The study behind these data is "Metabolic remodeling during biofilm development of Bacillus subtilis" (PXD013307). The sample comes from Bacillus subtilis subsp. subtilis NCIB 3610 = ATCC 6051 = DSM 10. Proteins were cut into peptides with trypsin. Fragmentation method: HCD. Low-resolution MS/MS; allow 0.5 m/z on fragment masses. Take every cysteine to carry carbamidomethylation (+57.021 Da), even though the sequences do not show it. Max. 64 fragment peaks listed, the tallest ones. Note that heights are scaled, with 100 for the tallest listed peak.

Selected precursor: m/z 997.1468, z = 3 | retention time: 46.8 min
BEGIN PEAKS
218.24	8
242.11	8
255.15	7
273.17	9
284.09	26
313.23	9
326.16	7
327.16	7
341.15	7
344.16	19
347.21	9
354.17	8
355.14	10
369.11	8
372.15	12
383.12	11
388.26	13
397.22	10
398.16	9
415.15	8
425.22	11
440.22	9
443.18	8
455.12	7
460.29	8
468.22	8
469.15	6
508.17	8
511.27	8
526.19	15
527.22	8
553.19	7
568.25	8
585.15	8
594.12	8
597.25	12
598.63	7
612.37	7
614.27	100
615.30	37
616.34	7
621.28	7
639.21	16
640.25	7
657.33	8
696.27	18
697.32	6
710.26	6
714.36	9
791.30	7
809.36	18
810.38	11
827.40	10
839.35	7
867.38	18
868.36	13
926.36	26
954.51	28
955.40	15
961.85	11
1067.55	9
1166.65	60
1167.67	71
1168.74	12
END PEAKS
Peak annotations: 347.21 y3 +SIK, 460.29 y4 +L, 597.25 y5 +H, 710.26 y6 +L, 839.35 y7 +E, 954.51 y8 +D, 1067.55 y9 +L, 598.63 y10++ +Q, 926.36 y17++, 313.23 b4-H2O, 242.11 b3-H2O or y2-H2O, 961.85 b19++ or y18++, 955.40 y8 13C
Best hit: TASASCLM(+15.99)TEAPGEVSDAQLDELHLSIK (90%)
Monoisotopic mass: 2988.4056 Da
Mass error: +4.3 ppm
Explained intensity: 18%
Bond coverage: 9 of 27
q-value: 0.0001
Observed mass: 2988.419 Da
Residues the ladder does not order: T1-A11, P12-A18, S26-K28